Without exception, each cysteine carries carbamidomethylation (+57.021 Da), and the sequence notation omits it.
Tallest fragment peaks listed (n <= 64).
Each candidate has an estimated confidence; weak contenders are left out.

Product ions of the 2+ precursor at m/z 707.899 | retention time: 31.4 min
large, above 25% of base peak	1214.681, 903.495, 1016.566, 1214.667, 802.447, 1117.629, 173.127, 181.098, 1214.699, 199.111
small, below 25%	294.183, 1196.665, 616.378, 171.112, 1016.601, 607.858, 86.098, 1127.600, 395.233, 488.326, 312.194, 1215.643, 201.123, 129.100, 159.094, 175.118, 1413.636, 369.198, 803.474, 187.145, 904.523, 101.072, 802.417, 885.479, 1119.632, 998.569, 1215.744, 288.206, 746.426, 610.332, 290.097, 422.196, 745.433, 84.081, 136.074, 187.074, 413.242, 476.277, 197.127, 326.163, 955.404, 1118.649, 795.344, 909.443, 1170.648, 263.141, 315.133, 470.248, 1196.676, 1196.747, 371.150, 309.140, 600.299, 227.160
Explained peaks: 175.118 is y1 +R, 288.206 is y2 +L, 488.326 is y4 +SI, 616.378 is y5 +Q, 745.433 is y6 +E, 802.447 is y7 +G, 903.495 is y8 +T, 1016.566 is y9 +L, 1117.629 is y10 +T, 1214.681 is y11 +P, 201.123 is b2 +TV, 1127.600 is b11, 885.479 is y8-18, 998.569 is y9-18, 1196.665 is y11-18, 173.127 is a2, 171.112 is internal-PT-28, 181.098 is internal-PT-18, 187.074 is internal-GE, 199.111 is internal-PT, 294.183 is internal-PTL-18, 312.194 is internal-PTL, 315.133 is internal-GEQ, 413.242 is internal-PTLT, 86.098 is imm(L/I), 101.072 is imm(Q)
Candidate sequences: {"TVPTLTGEQSILR": "secure, 99%"}
PTMs: none
Chemical formula: C61H107N17O21
Bonds covered: 10 of 12
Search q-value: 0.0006

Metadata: The sample under study is from Schistosoma haematobium. Sample details: run type: fraction series; strain: Egyptian strain; extract: OFFGEL fraction, trypsin digest; fraction: 10. Digestion enzyme: trypsin. The instrument was TripleTOF 5600.